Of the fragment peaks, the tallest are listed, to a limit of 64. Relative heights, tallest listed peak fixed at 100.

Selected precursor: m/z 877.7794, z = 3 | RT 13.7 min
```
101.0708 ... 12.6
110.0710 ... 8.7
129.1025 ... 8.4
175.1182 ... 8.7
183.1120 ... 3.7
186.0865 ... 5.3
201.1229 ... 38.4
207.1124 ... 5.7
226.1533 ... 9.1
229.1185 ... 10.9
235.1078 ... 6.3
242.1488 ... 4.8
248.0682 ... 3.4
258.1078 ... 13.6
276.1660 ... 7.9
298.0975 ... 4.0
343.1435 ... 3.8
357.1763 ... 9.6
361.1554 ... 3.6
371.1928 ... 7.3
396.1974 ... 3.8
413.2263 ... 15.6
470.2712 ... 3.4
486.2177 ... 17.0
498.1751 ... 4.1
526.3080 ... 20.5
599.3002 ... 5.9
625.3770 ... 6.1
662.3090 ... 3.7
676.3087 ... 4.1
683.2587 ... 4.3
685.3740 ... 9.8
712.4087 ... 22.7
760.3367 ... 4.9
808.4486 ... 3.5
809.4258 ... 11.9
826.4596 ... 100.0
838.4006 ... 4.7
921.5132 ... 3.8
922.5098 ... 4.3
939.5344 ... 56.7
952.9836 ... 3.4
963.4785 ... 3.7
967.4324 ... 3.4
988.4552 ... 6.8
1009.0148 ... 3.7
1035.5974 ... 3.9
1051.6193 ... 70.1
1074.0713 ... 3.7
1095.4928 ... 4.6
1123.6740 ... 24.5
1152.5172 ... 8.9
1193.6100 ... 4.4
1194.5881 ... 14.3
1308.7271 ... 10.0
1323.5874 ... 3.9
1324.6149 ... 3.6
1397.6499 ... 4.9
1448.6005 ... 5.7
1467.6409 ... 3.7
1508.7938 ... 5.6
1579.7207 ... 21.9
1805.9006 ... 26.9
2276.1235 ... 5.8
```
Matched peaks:
  175.1182 y(1)
  276.1660 y(2)
  413.2263 y(3)
  207.1124 y(3)^2+
  526.3080 y(4)
  625.3770 y(5)
  712.4087 y(6)
  826.4596 y(7)
  939.5344 y(8)
  470.2712 y(8)^2+
  1123.6740 y(10)
  1308.7271 y(12)
  1508.7938 y(14)
  952.9836 y(17)^2+
  229.1185 b(2)
  357.1763 b(3)
  486.2177 b(4)
  599.3002 b(5)
  963.4785 b(8)
  1323.5874 b(11)
  662.3090 b(11)^2+
  1579.7207 b(14)
  1805.9006 b(16)
  396.1974 y(3)-NH3
  808.4486 y(7)-H2O
  809.4258 y(7)-NH3
  921.5132 y(8)-H2O
  922.5098 y(8)-NH3
  1035.5974 y(9)-NH3
  1193.6100 y(21)-NH3^2+
  838.4006 b(15)-NH3^2+
  201.1229 a(2)
  186.0865 internal GQ
  242.1488 internal LQ
  258.1078 internal QE
  298.0975 internal HC[+57.0215]
  371.1928 internal LQE
  498.1751 internal HC[+57.0215]AE
  101.0708 imm Q
  110.0710 imm H
Leading candidate: DLQELQVHC[+57.0215]AEGQALLNSVLHTR 0.99
Chemical formula: C111H183N35O37S
Precursor error: -2.7 ppm
Bond coverage: 18 of 22
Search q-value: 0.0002
Neutral mass: 2630.316 Da
Residues the ladder does not order: D1-L2, V7-H8, A10-E11, G12-Q13

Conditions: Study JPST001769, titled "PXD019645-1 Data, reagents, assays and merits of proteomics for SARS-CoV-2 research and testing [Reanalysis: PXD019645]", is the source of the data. The protease used was trypsin. Measurements were performed with Orbitrap Fusion Lumos as the instrument.